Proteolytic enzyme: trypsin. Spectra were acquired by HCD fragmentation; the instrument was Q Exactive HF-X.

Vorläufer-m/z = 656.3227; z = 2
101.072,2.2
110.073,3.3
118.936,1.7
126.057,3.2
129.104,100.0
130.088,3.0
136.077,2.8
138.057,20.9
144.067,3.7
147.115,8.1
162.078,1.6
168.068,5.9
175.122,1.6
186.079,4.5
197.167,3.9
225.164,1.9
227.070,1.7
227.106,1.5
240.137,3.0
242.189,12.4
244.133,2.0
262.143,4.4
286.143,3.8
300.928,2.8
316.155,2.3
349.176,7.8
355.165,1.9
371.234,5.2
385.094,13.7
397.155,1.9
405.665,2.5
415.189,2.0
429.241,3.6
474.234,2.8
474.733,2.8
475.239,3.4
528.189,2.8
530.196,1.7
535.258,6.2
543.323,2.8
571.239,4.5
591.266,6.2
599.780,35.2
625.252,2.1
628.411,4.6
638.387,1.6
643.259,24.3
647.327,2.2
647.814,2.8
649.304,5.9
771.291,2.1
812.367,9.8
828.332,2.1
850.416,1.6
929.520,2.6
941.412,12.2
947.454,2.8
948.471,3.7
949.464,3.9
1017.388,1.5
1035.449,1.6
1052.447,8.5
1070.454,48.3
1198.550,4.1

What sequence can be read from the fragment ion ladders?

Taking the precursor at m/z 656.3227 with its charge of 2+, we get a neutral mass of 1310.631 Da.

y ions read from the C-terminal end; the starting point is water plus a proton (19.018):
y1 147.115: +128.097 = K
y2 262.143: +115.028 = D
y3 349.176: +87.033 = S
y4 535.258: +186.082 = W
y5 649.304: +114.046 = N
y6 812.367: +163.063 = Y
y7 941.412: +129.045 = E
y8 1070.454: +129.042 = E
y9 1198.550: +128.096 = K
From the final y ion to the whole peptide (MH+): 113.09 = L/I

The b-ion series, read from the N-terminus, with a start of 1.007 (one proton):
b2 242.189: +241.182 = a gap consistent with K + L/I
b3 371.234: +129.045 = E

The sequence assigned to this spectrum is IKEEYNWSDK, and its computed mass is 1310.614 Da. The steps do not tell L from I, so the letters chosen there are not shown by the ladders.

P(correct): 99%
Ions assigned:
129.104 → y1-H2O
1070.454 → y8
599.780 → y9 2+
242.189 → b2
941.412 → y7
812.367 → y6
1052.447 → y8-H2O
147.115 → y1
349.176 → y3
591.266 → y9-NH3 2+
535.258 → y4
649.304 → y5
371.234 → b3
262.143 → y2
1198.550 → y9
130.088 → y1-NH3
647.814 → parent-NH3 2+
136.077 → immonium Y
244.133 → y2-H2O
225.164 → b2-NH3